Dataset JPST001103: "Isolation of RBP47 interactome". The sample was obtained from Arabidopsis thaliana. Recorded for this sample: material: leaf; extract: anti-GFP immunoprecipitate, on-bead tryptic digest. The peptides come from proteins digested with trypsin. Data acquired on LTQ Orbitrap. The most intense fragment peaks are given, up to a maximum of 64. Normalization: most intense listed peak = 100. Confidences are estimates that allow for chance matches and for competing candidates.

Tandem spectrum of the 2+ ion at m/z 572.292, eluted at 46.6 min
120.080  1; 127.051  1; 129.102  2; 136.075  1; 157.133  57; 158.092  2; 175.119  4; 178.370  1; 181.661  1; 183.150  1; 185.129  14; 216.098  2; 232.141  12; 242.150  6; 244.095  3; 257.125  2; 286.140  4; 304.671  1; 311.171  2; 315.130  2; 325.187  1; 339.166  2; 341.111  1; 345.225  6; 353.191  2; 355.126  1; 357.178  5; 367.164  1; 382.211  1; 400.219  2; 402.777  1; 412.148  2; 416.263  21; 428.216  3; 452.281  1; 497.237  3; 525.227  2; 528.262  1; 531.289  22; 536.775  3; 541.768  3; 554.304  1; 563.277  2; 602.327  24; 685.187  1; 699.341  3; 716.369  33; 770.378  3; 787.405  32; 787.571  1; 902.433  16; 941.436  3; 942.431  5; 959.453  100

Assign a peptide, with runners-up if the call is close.
ALGDANADAIGR
How sure: almost certain, 99%
Next best: none in contention

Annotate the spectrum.
157.133 (a2), 158.092 (y1-NH3), 175.119 (y1), 185.129 (b2), 232.141 (y2), 242.150 (b3), 244.095 (internal GDA), 257.125 (internal ANA), 286.140 (internal LGD), 339.166 (b4-H2O), 345.225 (y3), 357.178 (b4), 400.219 (a5), 416.263 (y4), 428.216 (b5), 525.227 (b6-NH3), 528.262 (y11-NH3++), 531.289 (y5), 536.775 (y11++), 602.327 (y6), 699.341 (y7-NH3), 716.369 (y7), 770.378 (y8-NH3), 787.405 (y8), 902.433 (y9), 942.431 (y10-NH3), 959.453 (y10)

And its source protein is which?
Ribulose bisphosphate carboxylase/oxygenase activase, chloroplastic (RCA, P10896), residues 421 to 432 (not unique: other genes encoding it, 1).

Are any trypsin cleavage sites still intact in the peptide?
No missed sites.